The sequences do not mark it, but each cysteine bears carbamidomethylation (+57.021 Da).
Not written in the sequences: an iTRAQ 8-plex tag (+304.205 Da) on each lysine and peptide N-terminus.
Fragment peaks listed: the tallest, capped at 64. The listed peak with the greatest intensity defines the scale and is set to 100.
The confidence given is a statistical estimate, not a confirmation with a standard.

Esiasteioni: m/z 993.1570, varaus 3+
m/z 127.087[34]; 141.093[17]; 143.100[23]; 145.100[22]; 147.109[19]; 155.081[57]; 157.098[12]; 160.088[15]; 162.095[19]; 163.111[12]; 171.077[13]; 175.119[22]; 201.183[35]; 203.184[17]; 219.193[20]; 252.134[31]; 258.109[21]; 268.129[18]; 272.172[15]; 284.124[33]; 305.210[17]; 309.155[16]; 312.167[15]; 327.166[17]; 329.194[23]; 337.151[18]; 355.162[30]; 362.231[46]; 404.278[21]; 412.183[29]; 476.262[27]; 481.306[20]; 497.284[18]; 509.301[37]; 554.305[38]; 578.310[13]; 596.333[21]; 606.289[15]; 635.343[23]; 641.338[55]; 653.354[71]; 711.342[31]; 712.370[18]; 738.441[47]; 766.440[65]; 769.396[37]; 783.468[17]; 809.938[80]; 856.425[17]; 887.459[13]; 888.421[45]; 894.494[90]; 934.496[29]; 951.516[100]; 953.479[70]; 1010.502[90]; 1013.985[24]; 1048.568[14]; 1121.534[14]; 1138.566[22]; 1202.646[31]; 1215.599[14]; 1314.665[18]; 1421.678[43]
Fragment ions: 175.119 = y1 +R, 272.172 = y2 +P, 329.194 = y3 +G, 497.284 = y5 +PA, 554.305 = y6 +G, 641.338 = y7 +S, 712.370 = y8 +A, 769.396 = y9 +G, 856.425 = y10 +S, 953.479 = y11 +P, 1010.502 = y12 +G, 1138.566 = y13 +Q, 1421.678 = y16 +PGE, 711.342 = y16 2+, 888.421 = y20 2+, 1013.985 = y23 2+ +PPG, 362.231 = b1 +G, 509.301 = b2 +F, 596.333 = b3 +S, 653.354 = b4 +G, 766.440 = b5 +L, 894.494 = b6 +Q, 951.516 = b7 +G, 1048.568 = b8 +P, 1202.646 = b10 +PG, 312.167 = y3-NH3, 1121.534 = y13-NH3, 635.343 = b4-H2O, 934.496 = b7-NH3, 481.306 = a2, 738.441 = a5, 127.087 = internal-GP-CO, 155.081 = internal-GP, 171.077 = internal-P(+15.99)G, 252.134 = internal-GPP, 258.109 = internal-EQ, 268.129 = internal-GPP(+15.99), 284.124 = internal-PGE, 309.155 = internal-GPPG, 355.162 = internal-PP(+15.99)GS, 412.183 = internal-PGEQ, 305.210 = tag ion
Matches:
* GFSGLQGPPGPP(+15.99)GSPGEQGPSGASGPAGPR: 0.65
Observed mass: 2976.449 Da

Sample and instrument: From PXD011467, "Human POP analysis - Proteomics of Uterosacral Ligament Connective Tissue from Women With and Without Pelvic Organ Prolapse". The sample was sourced from Homo sapiens. Experimental condition: material: uterosacral ligament connective tissue. Proteins were digested with trypsin. Instrument: Q Exactive.